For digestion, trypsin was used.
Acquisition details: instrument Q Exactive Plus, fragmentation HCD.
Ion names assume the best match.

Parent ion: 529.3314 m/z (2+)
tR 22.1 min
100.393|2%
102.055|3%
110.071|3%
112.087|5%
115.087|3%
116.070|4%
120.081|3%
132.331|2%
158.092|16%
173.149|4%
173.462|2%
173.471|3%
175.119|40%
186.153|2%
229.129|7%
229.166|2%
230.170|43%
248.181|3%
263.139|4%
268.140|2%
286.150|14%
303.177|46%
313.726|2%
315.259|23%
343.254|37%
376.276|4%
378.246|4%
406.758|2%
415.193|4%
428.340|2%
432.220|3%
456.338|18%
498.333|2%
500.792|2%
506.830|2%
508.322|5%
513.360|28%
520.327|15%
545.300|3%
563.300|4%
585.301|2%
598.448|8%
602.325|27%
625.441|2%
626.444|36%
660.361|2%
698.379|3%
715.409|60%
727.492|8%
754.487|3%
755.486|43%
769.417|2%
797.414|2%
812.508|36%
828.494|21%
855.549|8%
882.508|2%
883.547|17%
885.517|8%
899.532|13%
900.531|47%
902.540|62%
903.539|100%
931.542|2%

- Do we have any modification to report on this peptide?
  The answer is yes: a TMT 6/10/11-plex tag on the N-terminus.

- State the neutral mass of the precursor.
  Result 1056.648 Da; calc: (m/z − 1.00728) × 2.

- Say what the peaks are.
  175.119: y1
303.177: y3
432.220: y4
545.300: y5
602.325: y6
715.409: y7
343.254: b1
456.338: b2
513.360: b3
626.444: b4
755.486: b5
812.508: b6
883.547: b7
158.092: y1-NH3
229.129: y2-NH3
286.150: y3-NH3
415.193: y4-NH3
585.301: y6-NH3
698.379: y7-NH3
315.259: a1
428.340: a2
598.448: a4
727.492: a5
855.549: a7
520.327: parent-H2O++
102.055: immonium E
112.087: immonium R-NH3
230.170: intact tag

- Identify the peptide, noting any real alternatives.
  * [TMT6plex]-ILGLEGAR (0.99)

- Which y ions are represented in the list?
  y1, y3, y4, y5, y6 and y7.

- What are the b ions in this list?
  b1, b2, b3, b4, b5, b6 and b7.